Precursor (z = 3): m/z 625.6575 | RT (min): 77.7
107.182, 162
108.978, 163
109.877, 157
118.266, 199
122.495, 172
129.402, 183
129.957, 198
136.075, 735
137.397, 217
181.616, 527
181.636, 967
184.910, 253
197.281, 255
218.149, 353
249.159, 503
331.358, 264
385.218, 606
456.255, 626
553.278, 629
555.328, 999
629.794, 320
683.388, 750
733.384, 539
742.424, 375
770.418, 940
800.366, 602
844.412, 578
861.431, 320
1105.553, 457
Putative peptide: RLN(+0.98)AVQSPFQDAESIAK
Assignment confidence: 0.98
Other contenders: none in contention
Mods: deamidation on N3; Molecular formula: C81H131N23O28; Calculated monoisotopic mass: 1873.9534 Da; Precursor error: -1.4 ppm; Cleavages seen: 8 of 16; Neutral mass: 1873.951 Da
Interpreted peaks: 218.149: y2, 733.384: y7, 861.431: y8, 1105.553: y10, 553.278: y10 2+, 385.218: b3, 456.255: b4, 555.328: b5, 683.388: b6, 770.418: b7, 844.412: y8-NH3, 742.424: a7

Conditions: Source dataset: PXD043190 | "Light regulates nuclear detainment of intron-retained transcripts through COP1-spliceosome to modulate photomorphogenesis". Sample origin: Arabidopsis thaliana. Recorded for this sample: genotype: DCS1 overexpression (YFP tag); treatment: immunoprecipitation bait DCS1 (YFP tag). Digestion: trypsin. Precursors were fragmented using HCD; instrument: Orbitrap Fusion.